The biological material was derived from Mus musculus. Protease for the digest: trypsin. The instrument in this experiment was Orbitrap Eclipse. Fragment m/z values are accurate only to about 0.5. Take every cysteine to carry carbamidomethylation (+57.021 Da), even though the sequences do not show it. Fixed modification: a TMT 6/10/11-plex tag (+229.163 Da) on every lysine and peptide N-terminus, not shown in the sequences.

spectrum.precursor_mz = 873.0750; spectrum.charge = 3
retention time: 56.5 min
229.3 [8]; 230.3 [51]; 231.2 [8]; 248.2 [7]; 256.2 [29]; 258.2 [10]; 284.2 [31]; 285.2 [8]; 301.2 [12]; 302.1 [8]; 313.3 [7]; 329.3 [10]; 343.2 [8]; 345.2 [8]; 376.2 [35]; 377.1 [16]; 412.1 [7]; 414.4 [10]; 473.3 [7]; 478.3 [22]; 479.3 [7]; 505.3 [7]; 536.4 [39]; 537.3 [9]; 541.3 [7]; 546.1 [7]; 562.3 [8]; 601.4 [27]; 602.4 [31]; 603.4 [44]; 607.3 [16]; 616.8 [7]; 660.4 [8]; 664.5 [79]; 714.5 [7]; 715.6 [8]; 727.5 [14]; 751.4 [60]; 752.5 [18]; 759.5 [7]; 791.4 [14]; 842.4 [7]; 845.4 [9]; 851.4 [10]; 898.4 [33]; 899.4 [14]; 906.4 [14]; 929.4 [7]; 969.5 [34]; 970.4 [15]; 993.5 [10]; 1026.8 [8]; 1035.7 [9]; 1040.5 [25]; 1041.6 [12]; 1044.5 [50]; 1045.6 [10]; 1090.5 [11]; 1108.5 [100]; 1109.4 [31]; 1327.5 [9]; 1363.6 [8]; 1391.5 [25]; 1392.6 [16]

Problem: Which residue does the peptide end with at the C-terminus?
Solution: Lysine, i.e. K.

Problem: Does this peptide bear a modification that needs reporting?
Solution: Yes, as follows: oxidation on M1.

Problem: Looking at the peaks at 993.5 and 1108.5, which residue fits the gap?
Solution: Subtraction gives 115.0, which matches the residue mass of aspartate (D) (115.0).

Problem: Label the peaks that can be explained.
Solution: 376.2 is y1, 536.4 is y2, 607.3 is y3, 664.5 is y4, 751.4 is y5, 898.4 is y6, 969.5 is y7, 1040.5 is y8, 478.3 is b2, 791.4 is b5, 906.4 is b6, 993.5 is b7, 1108.5 is b8, 603.4 is b9²⁺, 1391.5 is b10, 1090.5 is b8-H2O, 851.4 is b13-H2O²⁺, 479.3 is b2 iso1, 537.3 is y2 iso1, 752.5 is y5 iso1, 899.4 is y6 iso1, 970.4 is y7 iso1, 1109.4 is b8 iso1, 1392.6 is b10 iso1

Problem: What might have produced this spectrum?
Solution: M(+15.99)TPTDDSDPWWAAFSGACK
Match probability: 99%

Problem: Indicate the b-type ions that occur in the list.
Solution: b2, b5, b6, b7, b8, b9 and b10.

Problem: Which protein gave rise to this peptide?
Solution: Aminoacylase-1 (Acy1, Q99JW2), residues 314 to 332.